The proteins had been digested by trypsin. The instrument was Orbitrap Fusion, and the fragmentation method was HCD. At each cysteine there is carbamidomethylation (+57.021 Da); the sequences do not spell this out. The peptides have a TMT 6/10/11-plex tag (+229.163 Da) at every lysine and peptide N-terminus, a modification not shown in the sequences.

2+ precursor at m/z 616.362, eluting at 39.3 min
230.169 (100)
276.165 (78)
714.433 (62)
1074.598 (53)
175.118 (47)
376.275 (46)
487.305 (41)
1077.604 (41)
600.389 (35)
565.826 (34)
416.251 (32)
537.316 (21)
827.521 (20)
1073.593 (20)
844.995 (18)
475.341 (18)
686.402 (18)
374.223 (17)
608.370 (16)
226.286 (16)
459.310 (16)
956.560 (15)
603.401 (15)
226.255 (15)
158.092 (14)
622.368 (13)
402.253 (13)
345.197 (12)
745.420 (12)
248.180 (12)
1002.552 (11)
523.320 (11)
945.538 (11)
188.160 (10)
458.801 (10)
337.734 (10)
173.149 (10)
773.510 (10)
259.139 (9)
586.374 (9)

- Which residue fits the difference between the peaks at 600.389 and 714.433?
  With a residue mass of 114.043, asparagine (N) matches the gap of 114.044.

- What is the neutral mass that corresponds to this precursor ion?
  The value is 1230.709 Da, the product of (m/z − 1.00728) and 2.

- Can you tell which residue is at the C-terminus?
  Residue: arginine (R).

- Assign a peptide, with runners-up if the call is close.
  GSIINLETR
How sure: 99%

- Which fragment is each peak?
  m/z 158.092: y1-17
m/z 175.118: y1
m/z 230.169: whole tag
m/z 259.139: y2-17
m/z 276.165: y2
m/z 374.223: b2
m/z 459.310: a3
m/z 487.305: b3
m/z 600.389: b4
m/z 714.433: b5
m/z 745.420: y6
m/z 827.521: b6
m/z 945.538: y8
m/z 956.560: b7

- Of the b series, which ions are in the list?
  b2, b3, b4, b5, b6 and b7.

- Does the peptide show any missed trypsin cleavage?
  Zero.

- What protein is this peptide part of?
  A-kinase anchor protein 9 (AKAP9, Q99996), residues 2492 to 2500.